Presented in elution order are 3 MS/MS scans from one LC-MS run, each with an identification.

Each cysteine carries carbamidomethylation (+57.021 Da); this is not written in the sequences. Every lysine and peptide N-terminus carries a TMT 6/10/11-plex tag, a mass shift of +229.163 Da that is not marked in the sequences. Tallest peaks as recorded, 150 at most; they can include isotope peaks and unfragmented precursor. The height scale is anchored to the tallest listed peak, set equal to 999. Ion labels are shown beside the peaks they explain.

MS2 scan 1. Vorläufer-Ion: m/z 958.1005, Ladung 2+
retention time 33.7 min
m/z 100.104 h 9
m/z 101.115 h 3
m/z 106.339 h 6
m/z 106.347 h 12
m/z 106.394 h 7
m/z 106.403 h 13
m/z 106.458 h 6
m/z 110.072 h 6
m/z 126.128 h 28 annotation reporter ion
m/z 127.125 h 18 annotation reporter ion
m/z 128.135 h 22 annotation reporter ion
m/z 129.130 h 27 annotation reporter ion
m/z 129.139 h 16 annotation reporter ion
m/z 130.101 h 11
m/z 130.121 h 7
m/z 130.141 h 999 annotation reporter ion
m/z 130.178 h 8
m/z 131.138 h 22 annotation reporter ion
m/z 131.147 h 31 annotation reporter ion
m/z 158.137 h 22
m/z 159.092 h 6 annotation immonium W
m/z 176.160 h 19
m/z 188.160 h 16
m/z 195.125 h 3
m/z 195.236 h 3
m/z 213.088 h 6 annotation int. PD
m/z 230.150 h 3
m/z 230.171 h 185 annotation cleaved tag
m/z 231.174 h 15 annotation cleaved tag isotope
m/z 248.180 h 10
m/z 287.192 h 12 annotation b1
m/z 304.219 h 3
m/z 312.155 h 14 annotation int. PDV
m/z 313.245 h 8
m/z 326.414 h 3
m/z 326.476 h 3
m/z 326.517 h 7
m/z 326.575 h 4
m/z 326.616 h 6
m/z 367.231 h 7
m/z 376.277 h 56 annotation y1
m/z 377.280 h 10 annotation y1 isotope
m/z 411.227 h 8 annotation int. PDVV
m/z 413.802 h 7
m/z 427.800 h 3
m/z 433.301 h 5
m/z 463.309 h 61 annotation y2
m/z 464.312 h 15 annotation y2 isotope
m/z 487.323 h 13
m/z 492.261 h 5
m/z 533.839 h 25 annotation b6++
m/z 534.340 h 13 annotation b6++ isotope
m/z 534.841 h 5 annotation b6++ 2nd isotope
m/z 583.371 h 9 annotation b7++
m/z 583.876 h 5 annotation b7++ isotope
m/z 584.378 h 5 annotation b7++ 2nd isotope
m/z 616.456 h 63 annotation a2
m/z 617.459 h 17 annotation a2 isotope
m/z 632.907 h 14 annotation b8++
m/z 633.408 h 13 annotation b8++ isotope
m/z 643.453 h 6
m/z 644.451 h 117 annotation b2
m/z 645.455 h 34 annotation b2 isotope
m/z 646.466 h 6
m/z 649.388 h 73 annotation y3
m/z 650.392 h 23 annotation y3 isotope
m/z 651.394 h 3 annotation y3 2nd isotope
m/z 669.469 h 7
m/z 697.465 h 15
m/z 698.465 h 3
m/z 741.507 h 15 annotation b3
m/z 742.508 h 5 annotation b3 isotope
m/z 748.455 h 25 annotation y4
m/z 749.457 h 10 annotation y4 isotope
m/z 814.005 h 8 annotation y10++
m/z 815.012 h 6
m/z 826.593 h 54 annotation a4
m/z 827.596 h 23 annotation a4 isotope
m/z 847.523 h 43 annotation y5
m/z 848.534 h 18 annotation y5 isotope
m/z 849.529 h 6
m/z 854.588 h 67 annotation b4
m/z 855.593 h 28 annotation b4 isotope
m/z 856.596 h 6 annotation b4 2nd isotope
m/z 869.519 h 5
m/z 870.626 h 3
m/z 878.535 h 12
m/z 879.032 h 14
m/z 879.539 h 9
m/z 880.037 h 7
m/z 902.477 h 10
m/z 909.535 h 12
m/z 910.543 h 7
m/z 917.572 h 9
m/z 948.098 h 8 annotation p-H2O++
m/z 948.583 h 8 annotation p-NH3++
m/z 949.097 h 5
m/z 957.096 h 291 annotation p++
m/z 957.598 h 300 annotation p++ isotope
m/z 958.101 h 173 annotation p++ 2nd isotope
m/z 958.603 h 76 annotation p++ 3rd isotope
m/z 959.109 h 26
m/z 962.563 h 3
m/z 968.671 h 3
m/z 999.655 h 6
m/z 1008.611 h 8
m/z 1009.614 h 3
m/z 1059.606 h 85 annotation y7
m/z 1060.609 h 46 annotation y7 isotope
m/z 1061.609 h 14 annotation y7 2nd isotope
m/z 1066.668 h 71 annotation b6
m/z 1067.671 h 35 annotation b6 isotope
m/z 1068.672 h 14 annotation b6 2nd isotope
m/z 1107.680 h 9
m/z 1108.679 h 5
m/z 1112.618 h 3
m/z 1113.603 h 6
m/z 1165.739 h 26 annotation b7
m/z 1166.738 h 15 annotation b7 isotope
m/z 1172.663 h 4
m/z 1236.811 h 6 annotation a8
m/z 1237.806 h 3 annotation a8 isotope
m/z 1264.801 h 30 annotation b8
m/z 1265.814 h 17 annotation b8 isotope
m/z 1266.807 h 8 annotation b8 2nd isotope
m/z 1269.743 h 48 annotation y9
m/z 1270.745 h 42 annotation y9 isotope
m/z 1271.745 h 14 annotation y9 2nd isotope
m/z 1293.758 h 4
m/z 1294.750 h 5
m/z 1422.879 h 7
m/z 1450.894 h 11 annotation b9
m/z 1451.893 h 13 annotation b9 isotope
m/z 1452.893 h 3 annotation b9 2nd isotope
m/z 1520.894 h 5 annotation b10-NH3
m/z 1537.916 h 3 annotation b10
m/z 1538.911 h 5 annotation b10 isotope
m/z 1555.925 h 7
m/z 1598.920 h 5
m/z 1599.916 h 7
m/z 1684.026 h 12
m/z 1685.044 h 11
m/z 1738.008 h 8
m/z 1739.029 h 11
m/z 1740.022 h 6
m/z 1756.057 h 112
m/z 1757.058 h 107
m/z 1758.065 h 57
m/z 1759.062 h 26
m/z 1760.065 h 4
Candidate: GKPIPDVVWSK via the M+2 peak (prob. 0.99)
Source protein: Titin (TTN, Q8WZ42)

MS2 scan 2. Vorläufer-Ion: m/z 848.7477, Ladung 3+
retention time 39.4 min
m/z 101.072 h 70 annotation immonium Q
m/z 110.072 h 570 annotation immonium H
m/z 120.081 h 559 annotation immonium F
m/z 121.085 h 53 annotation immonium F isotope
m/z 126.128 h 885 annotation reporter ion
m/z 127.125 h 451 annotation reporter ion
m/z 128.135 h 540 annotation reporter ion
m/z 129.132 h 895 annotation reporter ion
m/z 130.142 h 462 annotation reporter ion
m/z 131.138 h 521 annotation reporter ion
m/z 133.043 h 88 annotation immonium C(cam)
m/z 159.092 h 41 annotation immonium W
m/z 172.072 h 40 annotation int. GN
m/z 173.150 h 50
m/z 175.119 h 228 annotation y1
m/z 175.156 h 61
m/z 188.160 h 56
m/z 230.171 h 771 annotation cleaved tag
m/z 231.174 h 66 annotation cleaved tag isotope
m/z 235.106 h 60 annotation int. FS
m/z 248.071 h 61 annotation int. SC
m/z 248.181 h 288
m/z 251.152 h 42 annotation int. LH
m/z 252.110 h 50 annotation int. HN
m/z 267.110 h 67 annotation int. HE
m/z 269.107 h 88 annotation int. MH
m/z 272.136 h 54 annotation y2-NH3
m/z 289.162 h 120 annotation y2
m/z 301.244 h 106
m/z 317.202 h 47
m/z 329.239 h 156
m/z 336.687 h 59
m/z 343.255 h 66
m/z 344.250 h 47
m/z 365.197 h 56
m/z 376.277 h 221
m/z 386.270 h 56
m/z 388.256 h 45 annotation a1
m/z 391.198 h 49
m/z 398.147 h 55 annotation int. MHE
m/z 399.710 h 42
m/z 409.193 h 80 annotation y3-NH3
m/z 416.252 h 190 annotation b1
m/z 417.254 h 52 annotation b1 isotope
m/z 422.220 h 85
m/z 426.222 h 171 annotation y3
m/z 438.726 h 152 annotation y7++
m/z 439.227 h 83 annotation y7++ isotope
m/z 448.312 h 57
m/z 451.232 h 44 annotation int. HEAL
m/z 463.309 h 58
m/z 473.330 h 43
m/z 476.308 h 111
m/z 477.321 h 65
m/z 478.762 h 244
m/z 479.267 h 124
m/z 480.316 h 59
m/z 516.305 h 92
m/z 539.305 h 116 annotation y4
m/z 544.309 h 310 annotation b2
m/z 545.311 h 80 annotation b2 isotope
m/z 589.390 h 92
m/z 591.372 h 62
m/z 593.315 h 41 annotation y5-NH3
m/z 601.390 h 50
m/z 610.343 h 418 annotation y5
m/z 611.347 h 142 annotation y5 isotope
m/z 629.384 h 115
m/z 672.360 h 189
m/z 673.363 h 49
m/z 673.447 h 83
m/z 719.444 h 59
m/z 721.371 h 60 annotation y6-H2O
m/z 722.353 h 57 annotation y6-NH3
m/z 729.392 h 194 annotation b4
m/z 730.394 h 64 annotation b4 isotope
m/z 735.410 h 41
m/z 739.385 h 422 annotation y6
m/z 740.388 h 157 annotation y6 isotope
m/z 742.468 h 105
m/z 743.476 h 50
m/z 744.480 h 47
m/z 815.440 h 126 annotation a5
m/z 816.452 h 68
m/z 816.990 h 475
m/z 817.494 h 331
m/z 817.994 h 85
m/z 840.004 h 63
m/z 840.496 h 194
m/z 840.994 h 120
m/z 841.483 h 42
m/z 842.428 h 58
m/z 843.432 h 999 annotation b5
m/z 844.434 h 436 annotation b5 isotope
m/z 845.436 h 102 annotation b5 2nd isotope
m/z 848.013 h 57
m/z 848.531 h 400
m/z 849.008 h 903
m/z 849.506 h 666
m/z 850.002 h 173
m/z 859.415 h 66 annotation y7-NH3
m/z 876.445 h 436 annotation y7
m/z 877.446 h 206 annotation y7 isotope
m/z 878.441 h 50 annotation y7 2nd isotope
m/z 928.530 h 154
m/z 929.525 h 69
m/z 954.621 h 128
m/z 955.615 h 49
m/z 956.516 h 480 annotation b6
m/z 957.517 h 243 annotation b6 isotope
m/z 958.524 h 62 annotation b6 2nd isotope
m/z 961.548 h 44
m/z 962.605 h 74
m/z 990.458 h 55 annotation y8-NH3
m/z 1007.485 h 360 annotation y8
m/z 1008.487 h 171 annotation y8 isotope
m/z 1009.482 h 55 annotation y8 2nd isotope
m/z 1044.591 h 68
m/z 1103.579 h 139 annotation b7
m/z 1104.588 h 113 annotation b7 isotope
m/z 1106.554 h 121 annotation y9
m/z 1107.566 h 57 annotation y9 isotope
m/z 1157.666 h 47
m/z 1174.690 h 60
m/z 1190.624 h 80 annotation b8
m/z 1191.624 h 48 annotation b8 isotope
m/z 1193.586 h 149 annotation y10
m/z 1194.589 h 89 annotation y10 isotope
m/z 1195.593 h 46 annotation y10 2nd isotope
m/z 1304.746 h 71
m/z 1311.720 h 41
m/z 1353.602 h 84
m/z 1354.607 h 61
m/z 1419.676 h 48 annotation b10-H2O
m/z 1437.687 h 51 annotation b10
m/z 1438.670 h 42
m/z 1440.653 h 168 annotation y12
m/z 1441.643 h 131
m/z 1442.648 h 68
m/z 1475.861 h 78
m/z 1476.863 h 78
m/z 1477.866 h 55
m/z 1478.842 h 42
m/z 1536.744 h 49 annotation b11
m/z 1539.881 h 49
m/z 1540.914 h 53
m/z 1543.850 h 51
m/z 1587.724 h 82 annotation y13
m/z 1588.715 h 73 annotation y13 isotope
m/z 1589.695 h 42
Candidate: WQQGNIFSCSVMHEALHNR via the M+1 peak (prob. 0.99)
Source protein: Immunoglobulin heavy constant gamma 3 (IGHG3, P01860)

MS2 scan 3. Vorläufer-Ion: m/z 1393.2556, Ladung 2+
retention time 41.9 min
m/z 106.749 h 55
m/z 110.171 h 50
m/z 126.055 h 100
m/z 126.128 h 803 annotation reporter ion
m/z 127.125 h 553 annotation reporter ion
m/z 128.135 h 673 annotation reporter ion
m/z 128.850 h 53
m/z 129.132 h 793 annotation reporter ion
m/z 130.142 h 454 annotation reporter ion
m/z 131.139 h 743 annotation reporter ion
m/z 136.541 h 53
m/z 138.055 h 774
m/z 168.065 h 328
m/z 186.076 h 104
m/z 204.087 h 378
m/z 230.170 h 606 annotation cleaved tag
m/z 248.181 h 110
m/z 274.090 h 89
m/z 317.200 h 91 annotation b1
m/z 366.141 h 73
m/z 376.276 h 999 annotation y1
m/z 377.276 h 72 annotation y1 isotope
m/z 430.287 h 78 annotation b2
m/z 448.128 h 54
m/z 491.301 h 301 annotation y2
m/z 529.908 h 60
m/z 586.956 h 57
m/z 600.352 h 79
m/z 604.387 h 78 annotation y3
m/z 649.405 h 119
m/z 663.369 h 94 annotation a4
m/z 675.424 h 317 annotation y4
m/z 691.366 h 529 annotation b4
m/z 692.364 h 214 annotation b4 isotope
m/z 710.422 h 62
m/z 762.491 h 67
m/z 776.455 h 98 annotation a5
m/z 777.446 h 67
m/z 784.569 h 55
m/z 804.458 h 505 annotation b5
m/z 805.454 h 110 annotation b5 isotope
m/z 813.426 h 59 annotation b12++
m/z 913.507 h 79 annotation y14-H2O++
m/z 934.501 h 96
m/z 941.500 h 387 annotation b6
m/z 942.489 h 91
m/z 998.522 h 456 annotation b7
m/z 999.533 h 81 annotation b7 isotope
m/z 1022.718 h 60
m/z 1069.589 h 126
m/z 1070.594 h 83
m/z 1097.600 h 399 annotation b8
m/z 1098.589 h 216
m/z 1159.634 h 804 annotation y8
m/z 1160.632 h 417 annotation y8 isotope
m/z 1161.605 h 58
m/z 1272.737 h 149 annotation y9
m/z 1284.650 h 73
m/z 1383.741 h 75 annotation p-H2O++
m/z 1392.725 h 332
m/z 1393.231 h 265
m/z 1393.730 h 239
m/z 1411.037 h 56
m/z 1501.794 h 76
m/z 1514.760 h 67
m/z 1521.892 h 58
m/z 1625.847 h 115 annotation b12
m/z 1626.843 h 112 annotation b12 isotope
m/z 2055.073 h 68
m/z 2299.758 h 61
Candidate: SITCIHGVWTQLPQCVAIDK via the M+1 peak (prob. 0.99)
Source protein: Complement factor H (CFH, P08603)

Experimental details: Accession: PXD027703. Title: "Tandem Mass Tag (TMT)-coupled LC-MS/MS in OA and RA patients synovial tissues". organism=Homo sapiens. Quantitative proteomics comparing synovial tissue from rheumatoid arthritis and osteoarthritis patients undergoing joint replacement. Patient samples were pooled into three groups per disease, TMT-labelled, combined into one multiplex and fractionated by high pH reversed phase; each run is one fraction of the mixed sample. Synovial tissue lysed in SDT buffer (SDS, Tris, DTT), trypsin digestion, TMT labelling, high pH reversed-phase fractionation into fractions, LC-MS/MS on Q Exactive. Conditions of this sample: run type: fraction series; material: synovial tissue; mixed groups: rheumatoid arthritis pools and osteoarthritis pools; extract: high pH reversed-phase peptide fraction. The proteins were cleaved with trypsin. Which instrument and fragmentation? Q Exactive and HCD.